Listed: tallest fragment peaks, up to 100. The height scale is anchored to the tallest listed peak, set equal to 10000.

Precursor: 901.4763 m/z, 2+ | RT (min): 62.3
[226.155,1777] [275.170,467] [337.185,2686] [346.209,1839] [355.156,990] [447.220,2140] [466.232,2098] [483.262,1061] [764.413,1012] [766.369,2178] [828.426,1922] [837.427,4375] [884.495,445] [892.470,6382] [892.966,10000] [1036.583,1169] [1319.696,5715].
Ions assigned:
- b2+, 226.155
- y2+, 275.170
- b3-H2O+, 337.185
- y3+, 346.209
- b4-NH3+, 466.232
- b4+, 483.262
- b7+, 766.369
- b16++, 828.426
- y16++, 837.427
- precursor-H2O++, 892.470
- precursor-NH3++, 892.966
- y10+, 1036.583
- y13+, 1319.696
Proposed sequence: KPEQPADSGKGFTLAQK
Probability: 90%
Mass error: +0.6 ppm
Intensity explained: 90%
Backbone bonds with an ion: 7 of 16
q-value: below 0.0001
Protein: Aconitate hydratase B (acnB, Q88KF1)
Location: 371-387
Observed mass: 1800.938 Da
Order not shown by the fragments: E3-Q4, P5-D7, S8-L14

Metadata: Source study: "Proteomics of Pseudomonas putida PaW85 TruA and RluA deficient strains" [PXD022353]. The analysed material came from Pseudomonas putida KT2440. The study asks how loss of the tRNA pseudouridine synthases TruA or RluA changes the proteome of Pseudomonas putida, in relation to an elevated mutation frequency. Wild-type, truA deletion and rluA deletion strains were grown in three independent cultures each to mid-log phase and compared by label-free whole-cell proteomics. Sample conditions: strain: PaW85 (KT2440 isogenic); material: whole cells; genotype: rluA deletion; medium: M9 glucose + casamino acids; time: mid-log phase. Digestion protease: trypsin. Note that the instrument was LTQ Orbitrap XL.